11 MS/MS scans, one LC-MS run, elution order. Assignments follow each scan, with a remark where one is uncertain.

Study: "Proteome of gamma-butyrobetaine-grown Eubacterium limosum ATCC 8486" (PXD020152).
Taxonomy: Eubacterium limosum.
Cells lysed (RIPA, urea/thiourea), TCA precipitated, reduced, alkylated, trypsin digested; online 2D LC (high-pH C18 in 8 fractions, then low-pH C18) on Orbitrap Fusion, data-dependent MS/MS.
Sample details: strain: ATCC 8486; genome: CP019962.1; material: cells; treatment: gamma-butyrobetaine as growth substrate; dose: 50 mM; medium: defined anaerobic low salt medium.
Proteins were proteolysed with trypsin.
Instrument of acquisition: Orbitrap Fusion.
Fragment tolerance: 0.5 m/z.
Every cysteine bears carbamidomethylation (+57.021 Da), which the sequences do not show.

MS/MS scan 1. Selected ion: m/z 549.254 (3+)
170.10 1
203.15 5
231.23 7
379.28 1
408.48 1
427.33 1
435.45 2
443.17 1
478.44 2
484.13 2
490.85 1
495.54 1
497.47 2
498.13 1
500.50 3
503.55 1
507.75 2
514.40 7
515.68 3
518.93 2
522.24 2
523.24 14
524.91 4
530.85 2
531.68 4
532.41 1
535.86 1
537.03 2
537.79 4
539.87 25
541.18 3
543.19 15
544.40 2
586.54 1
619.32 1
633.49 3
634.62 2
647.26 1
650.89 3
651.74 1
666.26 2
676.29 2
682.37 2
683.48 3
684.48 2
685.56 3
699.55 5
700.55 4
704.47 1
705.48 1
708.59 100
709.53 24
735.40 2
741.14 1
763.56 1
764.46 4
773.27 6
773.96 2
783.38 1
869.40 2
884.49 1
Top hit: TEN(deam)GHICEATNSAIK - very likely
Modified residues: deamidation on N3
Explained intensity: 54%
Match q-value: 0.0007
From protein: Glycosyl transferase family 2 (B2M23_07250, A0AAC9QTE5)
Precursor neutral mass: 1644.740 Da
Peak annotations: [(633.49, "y6"), (650.89, "y12^2+"), (708.59, "y13^2+"), (773.27, "y14^2+"), (231.23, "b2"), (514.40, "y5-H2O"), (699.55, "y13-H2O^2+"), (522.24, "b5-H2O"), (523.24, "b5-NH3"), (203.15, "a2"), (543.19, "prec-H2O^3+")]

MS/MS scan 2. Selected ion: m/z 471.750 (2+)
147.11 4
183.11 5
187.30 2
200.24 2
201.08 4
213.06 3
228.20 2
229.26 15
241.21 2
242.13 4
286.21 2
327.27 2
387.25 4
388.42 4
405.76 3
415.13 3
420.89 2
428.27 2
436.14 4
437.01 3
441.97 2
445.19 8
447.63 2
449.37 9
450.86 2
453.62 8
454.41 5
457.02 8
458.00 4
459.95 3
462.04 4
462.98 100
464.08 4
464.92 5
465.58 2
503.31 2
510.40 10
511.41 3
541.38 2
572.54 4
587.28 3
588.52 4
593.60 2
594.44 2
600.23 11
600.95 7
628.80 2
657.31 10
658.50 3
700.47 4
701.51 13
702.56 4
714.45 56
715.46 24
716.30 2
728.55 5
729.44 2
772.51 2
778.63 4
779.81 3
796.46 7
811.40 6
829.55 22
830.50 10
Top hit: IN(deam)GFTYVK - near certain
Modified residues: deamidation on N2
Explained intensity: 58%
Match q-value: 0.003
From protein: GGGtGRT protein (B2M23_11425, A0AAC9W3C5)
Precursor neutral mass: 941.485 Da
Peak annotations: [(147.11, "y1"), (510.40, "y4"), (657.31, "y5"), (714.45, "y6"), (829.55, "y7"), (286.21, "b3"), (796.46, "b7"), (228.20, "y2-H2O"), (811.40, "y7-H2O"), (229.26, "b2 or y2-NH3"), (462.98, "prec-H2O^2+"), (511.41, "y4 isotope"), (658.50, "y5 isotope"), (715.46, "y6 isotope"), (830.50, "y7 isotope")]

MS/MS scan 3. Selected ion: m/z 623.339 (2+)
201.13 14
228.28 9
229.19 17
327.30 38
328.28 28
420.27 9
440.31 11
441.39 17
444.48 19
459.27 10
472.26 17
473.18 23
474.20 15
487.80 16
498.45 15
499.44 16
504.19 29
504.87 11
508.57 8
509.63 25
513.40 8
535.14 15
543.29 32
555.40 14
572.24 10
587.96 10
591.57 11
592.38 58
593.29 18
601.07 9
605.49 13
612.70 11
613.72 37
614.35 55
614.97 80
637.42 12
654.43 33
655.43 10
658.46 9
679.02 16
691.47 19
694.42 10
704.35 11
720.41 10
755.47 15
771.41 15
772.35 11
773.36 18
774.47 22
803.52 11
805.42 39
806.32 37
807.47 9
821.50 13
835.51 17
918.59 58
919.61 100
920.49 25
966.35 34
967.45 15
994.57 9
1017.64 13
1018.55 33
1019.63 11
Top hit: NLVLN(deam)VGDSSVK - likely; N(deam)LVLNVGDSSVK - long shot
The doubt is over which residue is modified.
Precursor neutral mass: 1244.663 Da
Peak annotations for the leading candidate: [(420.27, "y4"), (592.38, "y6"), (691.47, "y7"), (919.61, "y9"), (1018.55, "y10"), (327.30, "b3"), (440.31, "b4"), (555.40, "b5"), (654.43, "b6"), (229.19, "y2-NH3"), (637.42, "b6-NH3"), (694.42, "b7-NH3"), (228.28, "b2 or y2-H2O"), (614.35, "prec-H2O^2+"), (593.29, "y6 isotope"), (655.43, "b6 isotope"), (920.49, "y9 isotope"), (1019.63, "y10 isotope")]

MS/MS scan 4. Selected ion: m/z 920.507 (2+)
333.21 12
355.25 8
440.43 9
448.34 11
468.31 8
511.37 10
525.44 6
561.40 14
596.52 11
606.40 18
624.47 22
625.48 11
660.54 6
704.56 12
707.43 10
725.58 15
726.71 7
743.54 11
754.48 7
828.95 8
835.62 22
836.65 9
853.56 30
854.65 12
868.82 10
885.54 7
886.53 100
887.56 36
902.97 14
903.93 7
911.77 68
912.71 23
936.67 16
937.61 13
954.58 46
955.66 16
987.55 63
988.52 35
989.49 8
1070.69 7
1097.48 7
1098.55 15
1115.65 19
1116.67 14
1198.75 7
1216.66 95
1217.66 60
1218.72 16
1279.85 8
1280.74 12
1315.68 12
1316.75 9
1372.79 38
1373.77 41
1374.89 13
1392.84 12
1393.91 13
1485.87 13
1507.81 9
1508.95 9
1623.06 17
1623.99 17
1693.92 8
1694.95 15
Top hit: ALGLLGVTQTPEVLDN(deam)AK - near certain
Modified residues: deamidation on N16
Explained intensity: 85%
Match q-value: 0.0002
Precursor neutral mass: 1838.999 Da
Peak annotations: [(333.21, "y3"), (448.34, "y4"), (561.40, "y5"), (660.54, "y6"), (886.53, "y8"), (987.55, "y9"), (1115.65, "y10"), (1216.66, "y11"), (1315.68, "y12"), (1372.79, "y13"), (1485.87, "y14"), (743.54, "y14^2+"), (355.25, "b4"), (468.31, "b5"), (525.44, "b6"), (624.47, "b7"), (725.58, "b8"), (853.56, "b9"), (954.58, "b10"), (1279.85, "b13"), (1392.84, "b14"), (1507.81, "b15"), (1623.06, "b16"), (1693.92, "b17"), (1097.48, "y10-H2O"), (1098.55, "y10-NH3"), (1198.75, "y11-H2O"), (606.40, "b7-H2O"), (707.43, "b8-H2O"), (835.62, "b9-H2O"), (936.67, "b10-H2O"), (440.43, "a5"), (596.52, "a7"), (911.77, "prec-H2O^2+"), (625.48, "b7 isotope"), (726.71, "b8 isotope"), (836.65, "b9-H2O isotope"), (854.65, "b9 isotope"), (887.56, "y8 isotope"), (955.66, "b10 isotope"), (988.52, "y9 isotope"), (1116.67, "y10 isotope"), (1217.66, "y11 isotope"), (1316.75, "y12 isotope"), (1373.77, "y13 isotope"), (1393.91, "b14 isotope"), (1508.95, "b15 isotope"), (1623.99, "b16 isotope")]

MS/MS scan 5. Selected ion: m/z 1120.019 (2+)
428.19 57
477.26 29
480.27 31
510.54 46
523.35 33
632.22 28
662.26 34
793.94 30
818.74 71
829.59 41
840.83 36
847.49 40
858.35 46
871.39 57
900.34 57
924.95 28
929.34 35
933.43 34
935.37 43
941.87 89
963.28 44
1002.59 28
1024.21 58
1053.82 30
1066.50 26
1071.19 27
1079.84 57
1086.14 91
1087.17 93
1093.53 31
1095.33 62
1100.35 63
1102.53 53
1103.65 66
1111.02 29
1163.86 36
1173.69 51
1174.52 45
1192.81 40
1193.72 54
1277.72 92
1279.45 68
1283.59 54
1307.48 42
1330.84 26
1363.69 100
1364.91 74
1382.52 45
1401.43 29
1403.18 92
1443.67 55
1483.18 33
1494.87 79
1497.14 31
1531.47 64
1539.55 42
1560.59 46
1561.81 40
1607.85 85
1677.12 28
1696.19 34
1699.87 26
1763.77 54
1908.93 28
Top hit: SN(deam)GADVSLMSLDDDGVSVESLK - likely
Precursor neutral mass: 2238.023 Da
Peak annotations: [(933.43, "y9"), (1363.69, "y13"), (1494.87, "y14"), (1607.85, "y15"), (1908.93, "y18"), (632.22, "b7"), (1763.77, "b18"), (428.19, "b5-H2O"), (858.35, "b9-H2O"), (1111.02, "prec-H2O^2+")]

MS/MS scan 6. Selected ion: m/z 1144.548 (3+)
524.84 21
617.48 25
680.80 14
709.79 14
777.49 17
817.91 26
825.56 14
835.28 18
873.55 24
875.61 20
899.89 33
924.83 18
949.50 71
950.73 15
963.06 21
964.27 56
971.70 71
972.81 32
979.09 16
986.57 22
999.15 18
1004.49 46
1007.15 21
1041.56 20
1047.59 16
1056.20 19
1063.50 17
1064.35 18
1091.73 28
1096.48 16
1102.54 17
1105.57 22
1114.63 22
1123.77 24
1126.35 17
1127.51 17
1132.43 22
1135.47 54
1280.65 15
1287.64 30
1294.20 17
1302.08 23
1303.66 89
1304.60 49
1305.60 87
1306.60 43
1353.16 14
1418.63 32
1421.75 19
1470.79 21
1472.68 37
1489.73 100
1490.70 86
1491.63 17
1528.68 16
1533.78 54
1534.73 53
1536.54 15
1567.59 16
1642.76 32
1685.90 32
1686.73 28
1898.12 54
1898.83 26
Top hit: VGCLLNDGPDYVGEPVLVDIGIDENCIENNK isolated at M+1 - very likely
Modified residues: only the fixed ones
Explained intensity: 61%
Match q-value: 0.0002
Precursor neutral mass: 3430.622 Da (M+1 peak)
Peak annotations: [(617.48, "y5"), (777.49, "y6"), (1135.47, "y9"), (1305.60, "y11"), (1418.63, "y12"), (1533.78, "y13"), (873.55, "y15^2+"), (971.70, "y17^2+"), (1302.08, "y23^2+"), (1041.56, "b10"), (1303.66, "b12"), (1489.73, "b14"), (1685.90, "b16"), (899.89, "b17^2+"), (1898.12, "b18"), (949.50, "b18^2+"), (1007.15, "b19^2+"), (1063.50, "b20^2+"), (1528.68, "b28^2+"), (1642.76, "b30^2+"), (1287.64, "y11-H2O"), (1472.68, "b14-NH3"), (1304.60, "b12 isotope"), (1306.60, "y11 isotope"), (1490.70, "b14 isotope"), (1534.73, "y13 isotope"), (1686.73, "b16 isotope")]

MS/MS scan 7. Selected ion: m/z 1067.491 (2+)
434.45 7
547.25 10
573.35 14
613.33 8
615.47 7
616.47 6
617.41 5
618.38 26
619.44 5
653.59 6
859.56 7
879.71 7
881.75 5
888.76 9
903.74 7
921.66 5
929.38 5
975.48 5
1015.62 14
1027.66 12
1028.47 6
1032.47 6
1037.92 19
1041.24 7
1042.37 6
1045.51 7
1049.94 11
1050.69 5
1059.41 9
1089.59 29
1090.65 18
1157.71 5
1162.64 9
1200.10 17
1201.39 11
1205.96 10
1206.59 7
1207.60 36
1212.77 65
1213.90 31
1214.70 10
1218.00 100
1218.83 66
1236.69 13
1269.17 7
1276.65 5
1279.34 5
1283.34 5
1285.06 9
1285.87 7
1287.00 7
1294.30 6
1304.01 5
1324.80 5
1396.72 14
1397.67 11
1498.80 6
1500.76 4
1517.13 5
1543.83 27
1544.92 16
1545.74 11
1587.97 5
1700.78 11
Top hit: EFTNVFCFN(deam)DQIALGAMR - toss-up; EFTNVFCFNDQ(deam)IALGAMR - long shot
The doubt is over which residue is modified.
Precursor neutral mass: 2132.967 Da
Peak annotations for the leading candidate: [(434.45, "y4"), (547.25, "y5"), (618.38, "y6"), (859.56, "y8"), (1089.59, "y10"), (1236.69, "y11"), (1396.72, "y12"), (1543.83, "y13"), (1045.51, "b8"), (1700.78, "b14"), (573.35, "b5-H2O"), (1498.80, "b12-H2O"), (619.44, "y6 isotope"), (1090.65, "y10 isotope"), (1397.67, "y12 isotope"), (1544.92, "y13 isotope")]

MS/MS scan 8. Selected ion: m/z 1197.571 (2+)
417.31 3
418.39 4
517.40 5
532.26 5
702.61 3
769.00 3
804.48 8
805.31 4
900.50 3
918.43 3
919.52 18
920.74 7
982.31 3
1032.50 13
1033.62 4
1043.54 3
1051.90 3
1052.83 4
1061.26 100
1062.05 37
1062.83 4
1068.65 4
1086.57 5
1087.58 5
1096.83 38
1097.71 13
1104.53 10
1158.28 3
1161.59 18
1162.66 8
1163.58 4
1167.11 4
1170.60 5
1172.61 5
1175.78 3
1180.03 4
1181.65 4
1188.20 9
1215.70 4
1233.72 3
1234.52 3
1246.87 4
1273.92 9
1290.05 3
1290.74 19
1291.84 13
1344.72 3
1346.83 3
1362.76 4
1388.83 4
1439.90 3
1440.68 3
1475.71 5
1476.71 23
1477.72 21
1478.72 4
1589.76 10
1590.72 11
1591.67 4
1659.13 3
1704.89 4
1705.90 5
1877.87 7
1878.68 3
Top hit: TTAPFGDDLWEQ(deam)IDSTVVEAAK - near certain
Modified residues: deamidation on Q12
Explained intensity: 67%
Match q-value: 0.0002
Precursor neutral mass: 2393.127 Da
Peak annotations: [(418.39, "y4"), (517.40, "y5"), (804.48, "y8"), (919.52, "y9"), (1032.50, "y10"), (1161.59, "y11"), (1290.74, "y12"), (1476.71, "y13"), (1589.76, "y14"), (1704.89, "y15"), (1061.26, "y19^2+"), (1096.83, "y20^2+"), (805.31, "b8"), (918.43, "b9"), (1104.53, "b10"), (1475.71, "b13"), (1590.72, "b14"), (1877.87, "b17"), (900.50, "b9-H2O"), (1086.57, "b10-H2O"), (1215.70, "b11-H2O"), (1344.72, "b12-H2O"), (1033.62, "y10 isotope"), (1162.66, "y11 isotope"), (1291.84, "y12 isotope"), (1477.72, "y13 isotope"), (1591.67, "b14 isotope"), (1705.90, "y15 isotope"), (1878.68, "b17 isotope")]

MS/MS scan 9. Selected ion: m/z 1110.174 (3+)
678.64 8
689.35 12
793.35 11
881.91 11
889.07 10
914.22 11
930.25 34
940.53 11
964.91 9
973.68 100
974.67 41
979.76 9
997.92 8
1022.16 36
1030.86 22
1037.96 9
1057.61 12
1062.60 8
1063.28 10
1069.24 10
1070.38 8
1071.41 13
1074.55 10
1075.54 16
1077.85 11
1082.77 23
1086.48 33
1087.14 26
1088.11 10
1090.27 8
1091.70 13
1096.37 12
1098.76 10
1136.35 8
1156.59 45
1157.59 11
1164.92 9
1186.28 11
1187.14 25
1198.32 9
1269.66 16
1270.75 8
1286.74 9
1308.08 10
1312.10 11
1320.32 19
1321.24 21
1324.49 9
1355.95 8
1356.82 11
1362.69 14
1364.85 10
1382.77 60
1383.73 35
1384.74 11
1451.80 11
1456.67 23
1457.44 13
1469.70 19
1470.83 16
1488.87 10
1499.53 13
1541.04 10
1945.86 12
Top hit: VASECAAPGDVVLLSPACASWDMFDNFEIR isolated at M+1 - very likely
Modified residues: only the fixed ones
Explained intensity: 44%
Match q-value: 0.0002
From protein: UDP-N-acetylmuramoylalanine--D-glutamate ligase (murD, A0AAC9QXR6)
Precursor neutral mass: 3327.500 Da (M+1 peak)
Peak annotations: [(793.35, "y6"), (940.53, "y7"), (930.25, "y15^2+"), (1945.86, "y16"), (973.68, "y16^2+"), (1086.48, "y18^2+"), (1136.35, "y19^2+"), (1320.32, "y23^2+"), (1355.95, "y24^2+"), (689.35, "b7"), (1057.61, "b11"), (1156.59, "b12"), (1269.66, "b13"), (1469.70, "b15"), (1451.80, "b15-H2O"), (1062.60, "b21-H2O^2+"), (1071.41, "y8 or b21^2+"), (1382.77, "b14 or b26^2+"), (1157.59, "b12 isotope"), (1270.75, "b13 isotope"), (1470.83, "b15 isotope")]

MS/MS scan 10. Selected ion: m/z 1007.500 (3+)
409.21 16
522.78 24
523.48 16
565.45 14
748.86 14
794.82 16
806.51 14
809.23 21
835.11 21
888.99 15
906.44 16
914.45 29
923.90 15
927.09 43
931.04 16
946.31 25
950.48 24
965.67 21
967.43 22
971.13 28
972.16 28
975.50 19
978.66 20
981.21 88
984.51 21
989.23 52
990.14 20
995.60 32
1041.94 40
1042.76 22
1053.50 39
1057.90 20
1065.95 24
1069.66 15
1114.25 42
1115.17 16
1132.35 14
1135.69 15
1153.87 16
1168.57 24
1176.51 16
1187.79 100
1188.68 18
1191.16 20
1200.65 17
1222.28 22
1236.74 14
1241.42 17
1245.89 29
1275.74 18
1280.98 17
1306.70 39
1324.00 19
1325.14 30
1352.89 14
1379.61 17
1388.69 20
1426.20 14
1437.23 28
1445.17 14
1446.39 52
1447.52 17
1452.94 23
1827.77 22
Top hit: KDESADFLFDALSEEEKETLTVLFDK isolated at M+1 - near certain
Modified residues: none
Explained intensity: 26%
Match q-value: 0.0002
From protein: HTH marR-type domain-containing protein (B2M23_09285, A0AAC9QU13)
Precursor neutral mass: 3019.478 Da (M+1 peak)
Peak annotations: [(409.21, "y3"), (1065.95, "y9"), (1057.90, "y18^2+"), (1114.25, "y19^2+"), (1187.79, "y20^2+"), (1280.98, "y22^2+"), (1388.69, "y24^2+"), (1446.39, "y25^2+"), (906.44, "b8"), (1053.50, "b9"), (1168.57, "b10"), (1352.89, "b12"), (1437.23, "b25^2+ or y25-H2O^2+")]

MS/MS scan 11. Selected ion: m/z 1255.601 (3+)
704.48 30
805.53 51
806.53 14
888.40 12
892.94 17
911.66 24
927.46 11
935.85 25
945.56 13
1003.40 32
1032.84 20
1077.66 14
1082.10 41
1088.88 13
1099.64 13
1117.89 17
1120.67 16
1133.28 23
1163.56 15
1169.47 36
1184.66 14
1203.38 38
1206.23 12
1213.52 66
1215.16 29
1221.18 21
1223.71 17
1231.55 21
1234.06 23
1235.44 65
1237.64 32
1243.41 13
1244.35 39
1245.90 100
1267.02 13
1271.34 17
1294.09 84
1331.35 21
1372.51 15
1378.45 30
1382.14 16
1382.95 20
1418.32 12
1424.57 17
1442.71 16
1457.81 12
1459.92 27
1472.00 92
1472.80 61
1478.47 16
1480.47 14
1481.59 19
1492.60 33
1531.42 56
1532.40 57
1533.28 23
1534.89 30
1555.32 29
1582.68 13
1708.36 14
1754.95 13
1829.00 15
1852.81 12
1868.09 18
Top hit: GFN(deam)VLAVDADPDANLGLALGMSEEMIDSITPISEMK - likely; GFNVLAVDADPDAN(deam)LGLALGMSEEMIDSITPISEMK - long shot
The doubt is over which residue is modified.
Precursor neutral mass: 3763.781 Da
Peak annotations for the leading candidate: [(704.48, "y6"), (805.53, "y7"), (1120.67, "y10"), (1382.14, "y26^2+"), (888.40, "b9"), (1003.40, "b10"), (1754.95, "b18"), (1868.09, "b19"), (1424.57, "b28^2+"), (1531.42, "b30^2+"), (1472.00, "b29-H2O^2+"), (1267.02, "b25^2+ or y24-H2O^2+"), (806.53, "y7 isotope")]